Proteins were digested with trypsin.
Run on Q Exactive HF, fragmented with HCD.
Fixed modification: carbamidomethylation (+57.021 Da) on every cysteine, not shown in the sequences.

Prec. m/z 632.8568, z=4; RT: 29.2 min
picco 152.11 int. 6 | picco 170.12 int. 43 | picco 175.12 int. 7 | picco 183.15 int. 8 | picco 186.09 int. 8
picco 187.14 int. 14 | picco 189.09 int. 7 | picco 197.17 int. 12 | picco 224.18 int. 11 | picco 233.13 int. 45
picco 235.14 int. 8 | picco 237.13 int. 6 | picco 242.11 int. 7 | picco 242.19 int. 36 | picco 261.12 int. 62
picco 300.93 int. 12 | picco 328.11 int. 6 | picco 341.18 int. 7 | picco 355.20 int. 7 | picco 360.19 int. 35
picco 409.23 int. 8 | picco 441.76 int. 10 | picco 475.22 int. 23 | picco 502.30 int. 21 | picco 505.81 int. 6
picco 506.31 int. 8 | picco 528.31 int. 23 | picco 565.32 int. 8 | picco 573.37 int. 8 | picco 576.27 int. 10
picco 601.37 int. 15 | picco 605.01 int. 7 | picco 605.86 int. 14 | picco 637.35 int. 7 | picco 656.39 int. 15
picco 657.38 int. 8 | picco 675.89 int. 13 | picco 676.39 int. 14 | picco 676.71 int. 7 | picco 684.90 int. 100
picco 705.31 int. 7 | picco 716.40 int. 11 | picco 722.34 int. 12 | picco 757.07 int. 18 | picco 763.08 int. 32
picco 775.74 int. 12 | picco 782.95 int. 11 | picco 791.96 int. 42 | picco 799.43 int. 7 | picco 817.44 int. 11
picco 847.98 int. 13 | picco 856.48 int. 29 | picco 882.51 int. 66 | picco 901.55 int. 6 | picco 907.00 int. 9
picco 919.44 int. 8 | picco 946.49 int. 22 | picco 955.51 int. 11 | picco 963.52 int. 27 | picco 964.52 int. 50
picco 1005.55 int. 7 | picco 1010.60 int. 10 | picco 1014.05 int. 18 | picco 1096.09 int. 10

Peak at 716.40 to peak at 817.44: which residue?
The two peaks differ by 101.04; this matches threonine (T), residue mass 101.05.

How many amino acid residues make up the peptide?
It contains 22 residues.

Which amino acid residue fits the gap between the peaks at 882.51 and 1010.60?
Observed difference: 128.09. Matching residue: lysine (K). Residue mass: 128.09.

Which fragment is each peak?
y5 (528.31) | y8 +PEK (882.51) | y8^2+ (441.76) | y9 +K (1010.60) | y9^2+ (505.81) | y11^2+ +TV (605.86) | y12^2+ +T (656.39) | y13^2+ +G (684.90) | y14^2+ +K[hydroxyisobutyryl] (791.96) | y15^2+ +E (856.48) | y16^2+ +T (907.00) | y16^3+ (605.01) | y17^2+ +D (964.52) | y18^2+ +V (1014.05) | y20^3+ +PY (763.08) | b2 +KI (242.19) | b4 +PY (502.30) | b5 +V (601.37) | b6 +D (716.40) | b7 +T (817.44) | b7^2+ (409.23) | b8 +E (946.49) | b20^3+ (757.07) | y13-H2O^2+ (675.89) | y13-NH3^2+ (676.39) | y14-H2O^2+ (782.95) | y15-NH3^2+ (847.98) | y17-H2O^2+ (955.51) | b2-H2O (224.18) | b7-H2O (799.43) | a5 (573.37) | int PY-CO (233.13) | int PY (261.12) | int KPE (355.20) | int PYV (360.19) | int PYVD (475.22) | int PYVDT (576.27) | int PYVDTE (705.31) | y9^2+ 13C (506.31)

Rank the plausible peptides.
KIPYVDTEK[hydroxyisobutyryl]GTTVKPEKPNGIK (0.90)

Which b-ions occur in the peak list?
b2, b4, b5, b6, b7, b8 and b20.

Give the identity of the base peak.
The m/z 684.90 peak is y13^2+, meaning the last 13 residues (GTTVKPEKPNGIK), charge 2+.

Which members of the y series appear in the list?
y5, y8, y9, y11, y12, y13, y14, y15, y16, y17, y18 and y20.